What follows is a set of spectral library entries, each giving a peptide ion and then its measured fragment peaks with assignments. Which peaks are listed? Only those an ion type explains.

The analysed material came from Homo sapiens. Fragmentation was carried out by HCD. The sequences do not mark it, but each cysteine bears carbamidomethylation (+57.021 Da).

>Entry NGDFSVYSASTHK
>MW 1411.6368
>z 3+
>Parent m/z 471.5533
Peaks
110.071 / 12% (imm(H))
120.081 / 51% (imm(F))
129.102 / 13% (y1-H2O+)
136.076 / 95% (imm(Y))
144.077 / 5% (a2+)
147.113 / 6% (y1+)
159.112 / 18% (internal SV-CO)
172.071 / 15% (b2+)
187.108 / 5% (internal SV)
217.097 / 4% (internal FS-H2O)
235.107 / 16% (internal FS)
263.139 / 4% (y5-H2O++)
266.161 / 6% (y2-H2O+)
284.171 / 19% (y2+)
287.097 / 10% (b3+)
315.663 / 4% (y6++)
385.218 / 5% (y3+)
397.196 / 23% (y7++)
417.141 / 5% (b4-NH3+)
446.729 / 18% (y8++)
490.243 / 13% (y9++)
543.287 / 37% (y5+)
563.778 / 5% (y10++)
602.256 / 6% (b6-H2O+)
612.310 / 11% (y6-H2O+)
630.320 / 100% (y6+)
775.368 / 11% (y7-H2O+)
793.383 / 83% (y7+)
892.451 / 19% (y8+)
979.491 / 14% (y9+)
ID confidence: 99%

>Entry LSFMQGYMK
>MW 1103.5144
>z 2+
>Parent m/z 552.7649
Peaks
101.072 / 7% (imm(Q))
104.054 / 29% (imm(M))
120.081 / 100% (imm(F))
129.102 / 26% (y1-H2O+)
130.086 / 24% (y1-NH3+)
136.076 / 52% (imm(Y))
147.113 / 39% (y1+)
173.129 / 39% (a2+)
183.114 / 4% (b2-H2O+)
201.124 / 22% (b2+)
260.108 / 4% (internal MQ)
278.154 / 7% (y2+)
330.182 / 6% (b3-H2O+)
349.151 / 5% (internal QGY)
480.190 / 5% (internal MQGY)
498.239 / 20% (y4+)
609.269 / 14% (y5-NH3+)
626.298 / 20% (y5+)
757.340 / 35% (y6+)
904.407 / 39% (y7+)
991.447 / 59% (y8+)
ID confidence: 99%

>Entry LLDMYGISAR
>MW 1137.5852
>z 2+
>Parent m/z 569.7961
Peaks
136.075 / 9% (imm(Y))
158.092 / 5% (y1-NH3+)
159.076 / 2% (internal SA)
171.112 / 2% (internal GI)
175.119 / 18% (y1+)
199.180 / 100% (a2+)
201.123 / 3% (internal IS)
219.079 / 7% (internal DM-CO)
227.175 / 29% (b2+)
240.133 / 2% (internal GIS-H2O)
246.155 / 6% (y2+)
247.074 / 7% (internal DM)
258.144 / 2% (internal GIS)
267.116 / 4% (internal MY-CO)
295.110 / 3% (internal MY)
316.161 / 9% (y3-NH3+)
333.187 / 18% (y3+)
342.201 / 56% (b3+)
352.132 / 2% (internal MYG)
360.157 / 4% (internal LDM)
410.137 / 6% (internal DMY)
446.271 / 9% (y4+)
467.158 / 4% (internal DMYG)
486.265 / 4% (y5-NH3+)
503.292 / 87% (y5+)
648.342 / 2% (y6-H2O+)
649.334 / 4% (y6-NH3+)
666.355 / 69% (y6+)
797.395 / 49% (y7+)
894.415 / 4% (y8-H2O+)
895.402 / 4% (y8-NH3+)
912.422 / 99% (y8+)
1025.505 / 11% (y9+)
ID confidence: 99%

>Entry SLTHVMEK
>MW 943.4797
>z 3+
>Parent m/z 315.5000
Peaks
110.071 / 6% (imm(H))
129.103 / 15% (y1-H2O+)
130.087 / 13% (y1-NH3+)
147.113 / 17% (y1+)
173.129 / 100% (a2+)
187.145 / 2% (internal LT-CO)
201.124 / 8% (b2+)
203.123 / 1% (internal VM-CO)
211.119 / 3% (internal TH-CO)
215.141 / 1% (internal LT)
221.104 / 4% (internal TH-H2O)
231.115 / 4% (internal VM)
237.135 / 3% (internal HV)
239.114 / 26% (internal TH)
258.147 / 9% (y2-H2O+)
261.092 / 1% (internal ME)
276.156 / 8% (y2+)
322.166 / 4% (y5++)
338.182 / 17% (internal THV)
372.689 / 7% (y6++)
407.197 / 16% (y3+)
469.225 / 4% (internal THVM)
497.222 / 2% (internal HVME)
506.266 / 38% (y4+)
643.322 / 8% (y5+)
744.371 / 1% (y6+)
ID confidence: 99%

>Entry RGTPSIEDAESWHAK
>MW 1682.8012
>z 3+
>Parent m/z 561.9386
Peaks
110.071 / 15% (imm(H))
129.102 / 27% (y1-H2O+)
130.086 / 9% (y1-NH3+)
141.066 / 4% (internal GT-H2O)
147.112 / 12% (y1+)
158.092 / 7% (b3++)
159.077 / 8% (internal GT)
159.092 / 5% (imm(W))
173.092 / 4% (internal AE-CO)
187.071 / 6% (internal DA)
201.087 / 5% (internal AE)
201.123 / 5% (y2-NH3+)
209.103 / 12% (internal HA)
215.139 / 7% (internal IE-CO)
218.150 / 13% (y2+)
227.066 / 12% (internal ED-H2O)
243.134 / 5% (internal IE)
245.076 / 8% (internal ED)
315.176 / 14% (b3+)
324.144 / 10% (internal WH)
355.208 / 22% (y3+)
358.160 / 6% (internal IED)
370.177 / 6% (y6-H2O++)
411.176 / 10% (internal SWH)
471.267 / 22% (a5+)
481.251 / 50% (b5-H2O+)
499.261 / 100% (b5+)
527.733 / 4% (y9-H2O++)
541.284 / 10% (y4+)
584.350 / 47% (a6+)
612.345 / 56% (b6+)
628.319 / 32% (y5+)
713.391 / 8% (a7+)
739.348 / 11% (y6-H2O+)
741.389 / 17% (b7+)
757.362 / 19% (y6+)
828.398 / 16% (y7+)
856.415 / 32% (b8+)
927.455 / 7% (b9+)
943.425 / 22% (y8+)
1054.455 / 9% (y9-H2O+)
1072.464 / 10% (y9+)
ID confidence: 99%

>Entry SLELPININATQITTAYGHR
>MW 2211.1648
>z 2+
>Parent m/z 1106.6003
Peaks
173.130 / 36% (a2+)
175.120 / 17% (y1+)
183.151 / 16% (internal LP-CO)
201.125 / 61% (b2+)
211.145 / 9% (internal LP)
215.141 / 3% (internal IT)
243.134 / 5% (internal LE)
312.182 / 6% (y2+)
325.189 / 39% (internal PIN)
330.168 / 100% (b3+)
369.202 / 27% (y3+)
415.258 / 7% (a4+)
425.244 / 3% (b4-H2O+)
438.275 / 20% (internal LPIN)
443.253 / 22% (b4+)
512.311 / 3% (a5+)
522.296 / 4% (b5-H2O+)
532.267 / 25% (y4+)
540.306 / 13% (b5+)
603.304 / 13% (y5+)
623.354 / 7% (internal PININA)
653.389 / 7% (b6+)
704.349 / 18% (y6+)
750.412 / 11% (b7-NH3+)
767.431 / 13% (b7+)
780.405 / 10% (y14++)
805.400 / 53% (y7+)
863.492 / 9% (b8-NH3+)
876.466 / 7% (y16-H2O++)
876.964 / 22% (y16-NH3++)
880.515 / 13% (b8+)
885.475 / 93% (y16++)
918.486 / 26% (y8+)
933.508 / 6% (y17-NH3++)
942.021 / 21% (y17++)
1046.546 / 23% (y9+)
1098.093 / 18% (precursor-NH3++)
1129.578 / 3% (y10-H2O+)
1147.594 / 42% (y10+)
1218.634 / 34% (y11+)
1314.658 / 3% (y12-H2O+)
1332.677 / 86% (y12+)
1445.761 / 25% (y13+)
1559.812 / 32% (y14+)
1672.890 / 10% (y15+)
1752.914 / 8% (y16-NH3+)
1769.944 / 62% (y16+)
ID confidence: 99%